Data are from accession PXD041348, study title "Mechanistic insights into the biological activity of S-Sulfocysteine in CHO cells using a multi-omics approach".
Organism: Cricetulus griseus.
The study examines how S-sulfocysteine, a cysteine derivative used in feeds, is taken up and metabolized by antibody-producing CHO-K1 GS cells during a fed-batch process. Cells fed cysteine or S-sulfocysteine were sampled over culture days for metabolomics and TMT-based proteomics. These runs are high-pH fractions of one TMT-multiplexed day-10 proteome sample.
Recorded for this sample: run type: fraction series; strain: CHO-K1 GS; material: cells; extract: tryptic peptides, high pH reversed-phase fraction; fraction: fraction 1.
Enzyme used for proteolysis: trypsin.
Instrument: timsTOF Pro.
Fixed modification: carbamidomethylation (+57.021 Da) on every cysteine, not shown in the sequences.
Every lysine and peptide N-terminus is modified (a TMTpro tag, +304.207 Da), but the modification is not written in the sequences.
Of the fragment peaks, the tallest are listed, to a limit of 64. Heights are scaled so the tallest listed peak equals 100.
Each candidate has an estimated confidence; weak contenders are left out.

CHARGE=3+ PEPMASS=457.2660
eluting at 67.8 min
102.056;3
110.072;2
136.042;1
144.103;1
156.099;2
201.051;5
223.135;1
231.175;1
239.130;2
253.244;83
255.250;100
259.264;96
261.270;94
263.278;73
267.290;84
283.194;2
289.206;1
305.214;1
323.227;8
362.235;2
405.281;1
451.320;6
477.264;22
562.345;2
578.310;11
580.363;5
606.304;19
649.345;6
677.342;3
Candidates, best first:
1. GDEALEK (prob. 55%)
2. GDEAIEK (prob. 35%)
Observed mass: 1368.776 Da
Ions assigned under the best match:
- y1+, 451.320
- y2+, 580.363
- b1+, 362.235
- b2+, 477.264
- b3+, 606.304
- b4+, 677.342
- a3+, 578.310
- a4+, 649.345
- Imm-E, 102.056
- intact tag, 305.214